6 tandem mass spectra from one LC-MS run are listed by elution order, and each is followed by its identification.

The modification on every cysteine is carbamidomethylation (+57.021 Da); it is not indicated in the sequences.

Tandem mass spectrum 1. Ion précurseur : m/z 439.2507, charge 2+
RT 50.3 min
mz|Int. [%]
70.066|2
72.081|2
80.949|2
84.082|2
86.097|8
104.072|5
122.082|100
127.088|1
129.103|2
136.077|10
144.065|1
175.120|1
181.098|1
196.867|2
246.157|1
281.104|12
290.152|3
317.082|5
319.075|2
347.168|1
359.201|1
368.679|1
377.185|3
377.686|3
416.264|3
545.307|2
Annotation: imm. V 72.08, imm. L/I 86.10, imm. Y 136.08, y1 175.12, y2 246.16, y4 416.26
Ranked matches:
* LGYQAVAR: probable, 90%

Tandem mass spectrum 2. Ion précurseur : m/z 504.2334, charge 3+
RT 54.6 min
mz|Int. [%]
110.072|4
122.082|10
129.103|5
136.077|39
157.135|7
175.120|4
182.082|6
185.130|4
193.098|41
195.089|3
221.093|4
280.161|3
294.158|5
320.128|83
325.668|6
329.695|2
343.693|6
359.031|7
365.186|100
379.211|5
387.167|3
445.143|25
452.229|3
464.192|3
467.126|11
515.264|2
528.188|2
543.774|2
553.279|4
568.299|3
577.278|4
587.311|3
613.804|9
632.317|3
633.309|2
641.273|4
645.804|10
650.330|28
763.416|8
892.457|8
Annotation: imm. H 110.07, imm. Y 136.08, y1 175.12, a2 193.10, b2 221.09, y5++ 325.67, y3 452.23, y8++ 515.26, y9++ 543.77, y4 553.28, y11-CH4SO++ 613.80, y5-H2O 632.32, y5-NH3 633.31, y11++ 645.80, y5 650.33, y6 763.42, y7 892.46
Ranked matches:
* GYGM(ox)GHELPTNYR: secure, 99%

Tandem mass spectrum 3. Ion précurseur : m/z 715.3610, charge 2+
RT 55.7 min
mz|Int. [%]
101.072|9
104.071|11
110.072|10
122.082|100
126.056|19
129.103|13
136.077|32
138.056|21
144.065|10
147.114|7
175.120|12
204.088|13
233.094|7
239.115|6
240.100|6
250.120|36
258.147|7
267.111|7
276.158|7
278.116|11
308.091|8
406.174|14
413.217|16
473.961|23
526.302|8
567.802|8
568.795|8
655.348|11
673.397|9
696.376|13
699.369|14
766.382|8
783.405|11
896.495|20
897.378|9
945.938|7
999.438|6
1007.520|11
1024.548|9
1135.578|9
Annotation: imm. Q 101.07, imm. H 110.07, y1-H2O 129.10, imm. Y 136.08, y1 147.11, internal HE-CO 239.12, a2 250.12, y2-H2O 258.15, internal HE 267.11, y2 276.16, b2 278.12, b3 406.17, y3 413.22, y4 526.30, y9-H2O++ 567.80, y5 655.35, y6-NH3 766.38, y6 783.41, y7 896.50, y8-NH3 1007.52, y8 1024.55, y9-NH3 1135.58
Ranked matches:
* NYQQLQELHEK: secure, 99%

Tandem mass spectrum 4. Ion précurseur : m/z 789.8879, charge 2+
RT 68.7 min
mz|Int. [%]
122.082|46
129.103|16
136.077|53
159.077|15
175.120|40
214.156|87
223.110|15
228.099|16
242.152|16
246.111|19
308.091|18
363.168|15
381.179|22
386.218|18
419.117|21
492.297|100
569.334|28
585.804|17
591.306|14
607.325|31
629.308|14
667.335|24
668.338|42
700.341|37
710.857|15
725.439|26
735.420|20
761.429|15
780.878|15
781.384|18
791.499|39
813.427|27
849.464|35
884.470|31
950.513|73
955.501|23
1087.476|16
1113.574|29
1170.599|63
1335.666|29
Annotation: imm. Y 136.08, b2 159.08, y1 175.12, b3-H2O 228.10, b3 246.11, y4 492.30, y10++ 585.80, y5 607.33, y11++ 667.34, y12++ 710.86, y6 735.42, parent-H2O++ 780.88, parent-H2O++ isotope 781.38, y7 849.46, y8 950.51, b10 1087.48, y9 1113.57, y10 1170.60
Ranked matches:
* TGSYGYTNKDGLFR: secure, 99%

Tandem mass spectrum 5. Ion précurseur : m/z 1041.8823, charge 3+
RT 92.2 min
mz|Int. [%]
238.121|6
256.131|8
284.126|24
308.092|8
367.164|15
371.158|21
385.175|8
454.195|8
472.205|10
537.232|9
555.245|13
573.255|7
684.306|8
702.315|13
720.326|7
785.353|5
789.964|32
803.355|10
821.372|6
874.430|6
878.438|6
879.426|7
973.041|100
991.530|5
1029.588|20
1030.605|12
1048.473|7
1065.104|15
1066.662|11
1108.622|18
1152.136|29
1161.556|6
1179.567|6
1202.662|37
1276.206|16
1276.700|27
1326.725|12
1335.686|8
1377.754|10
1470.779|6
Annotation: b3-H2O 238.12, b3 256.13, internal PAD 284.13, internal PGPD 367.16, b4 371.16, internal PADT 385.18, b5-H2O 454.20, b5 472.21, b6-H2O 555.25, b6 573.26, b7-H2O 702.32, b7 720.33, y16++ 789.96, b8-H2O 803.36, b8 821.37, y20++ 973.04, y21++ 1029.59, b11-H2O 1048.47, y22++ 1065.10, y10 1066.66, y23++ 1108.62, y24++ 1152.14, b12-H2O 1161.56, b12 1179.57, y25++ 1202.66, y26++ 1276.21, y26++ isotope 1276.70, y27++ 1326.73
Ranked matches:
* SPADTTFTSSALPGPDAAVAAEGQVVAAPLRR: probable, 85%

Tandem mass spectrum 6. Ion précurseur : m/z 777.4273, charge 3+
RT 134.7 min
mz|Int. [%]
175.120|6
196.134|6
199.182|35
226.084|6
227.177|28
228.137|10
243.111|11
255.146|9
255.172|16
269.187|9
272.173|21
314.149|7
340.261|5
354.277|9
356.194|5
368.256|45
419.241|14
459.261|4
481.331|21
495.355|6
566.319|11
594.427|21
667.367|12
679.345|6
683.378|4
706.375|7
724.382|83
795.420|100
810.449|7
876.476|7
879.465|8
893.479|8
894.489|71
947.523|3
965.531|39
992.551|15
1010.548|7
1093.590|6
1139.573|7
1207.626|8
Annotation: y1 175.12, a2 199.18, b2 227.18, internal LN 228.14, internal NQ 243.11, y2-NH3 255.15, y2 272.17, internal NQA 314.15, internal LNQ 356.19, y3 419.24, y4 566.32, y5 667.37, b6-H2O 679.35, y6-H2O 706.38, y6 724.38, y7 795.42, b7 810.45, y8-H2O 876.48, b8-H2O 893.48, y8 894.49, y9-H2O 947.52, y9 965.53, b9-H2O 992.55, b9 1010.55, y10 1093.59, y11 1207.63
Ranked matches:
* ILYGSYLTVLNQAVAGTFFPR: secure, 99%

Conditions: The study's record names Ixodes scapularis and Oryctolagus cuniculus. Experimental condition: extract: urea protein extract, trypsin digest. The proteins had been digested by trypsin. Instrument = Q Exactive HF.